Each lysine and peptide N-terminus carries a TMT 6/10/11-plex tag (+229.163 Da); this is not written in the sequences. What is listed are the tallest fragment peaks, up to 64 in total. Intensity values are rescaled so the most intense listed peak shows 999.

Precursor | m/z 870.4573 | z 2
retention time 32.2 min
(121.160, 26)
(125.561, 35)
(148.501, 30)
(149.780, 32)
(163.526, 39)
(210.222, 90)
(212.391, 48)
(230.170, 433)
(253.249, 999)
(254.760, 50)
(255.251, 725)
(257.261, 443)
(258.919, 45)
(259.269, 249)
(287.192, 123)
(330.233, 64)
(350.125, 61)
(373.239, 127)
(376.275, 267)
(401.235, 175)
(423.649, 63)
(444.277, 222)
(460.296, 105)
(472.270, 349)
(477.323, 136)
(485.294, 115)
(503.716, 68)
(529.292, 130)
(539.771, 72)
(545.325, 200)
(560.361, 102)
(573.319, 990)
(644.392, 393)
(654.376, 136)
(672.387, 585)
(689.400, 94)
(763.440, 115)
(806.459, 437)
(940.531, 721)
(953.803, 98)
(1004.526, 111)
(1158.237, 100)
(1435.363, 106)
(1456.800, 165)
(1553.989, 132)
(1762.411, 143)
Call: GNATVPAM[Oxidation]EM[Oxidation]TK - very high, 99%
Theoretical neutral mass: 1738.8999 Da
Share of listed intensity explained: 46%
Bond coverage: 7 of 11
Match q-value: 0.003
Taxon: Pisum sativum
Observed mass: 1738.900 Da
Residues whose order the peaks leave open: P6-M10
Fragment annotation:
(121.160, 26) ?
(125.561, 35) ?
(148.501, 30) ?
(149.780, 32) ?
(163.526, 39) ?
(210.222, 90) ?
(212.391, 48) ?
(230.170, 433) intact tag
(253.249, 999) ?
(254.760, 50) ?
(255.251, 725) ?
(257.261, 443) ?
(258.919, 45) ?
(259.269, 249) ?
(287.192, 123) b1+
(330.233, 64) ?
(350.125, 61) ?
(373.239, 127) a2+
(376.275, 267) y1+
(401.235, 175) b2+
(423.649, 63) ?
(444.277, 222) a3+
(460.296, 105) y2-NH3+
(472.270, 349) b3+
(477.323, 136) y2+
(485.294, 115) ?
(503.716, 68) ?
(529.292, 130) ?
(539.771, 72) ?
(545.325, 200) a4+
(560.361, 102) y3-CH4SO+
(573.319, 990) b4+
(644.392, 393) a5+
(654.376, 136) b5-H2O+
(672.387, 585) b5+
(689.400, 94) y4-CH4SO+
(763.440, 115) ?
(806.459, 437) ?
(940.531, 721) ?
(953.803, 98) ?
(1004.526, 111) y7-CH4SO+
(1158.237, 100) ?
(1435.363, 106) ?
(1456.800, 165) ?
(1553.989, 132) ?
(1762.411, 143) ?

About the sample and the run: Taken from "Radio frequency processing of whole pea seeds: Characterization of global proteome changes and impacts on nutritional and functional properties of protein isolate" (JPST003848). Species of origin: Lathyrus oleraceus subsp. oleraceus. Sample details: material: seed protein isolate. Enzyme: trypsin. Spectra were acquired on Q Exactive.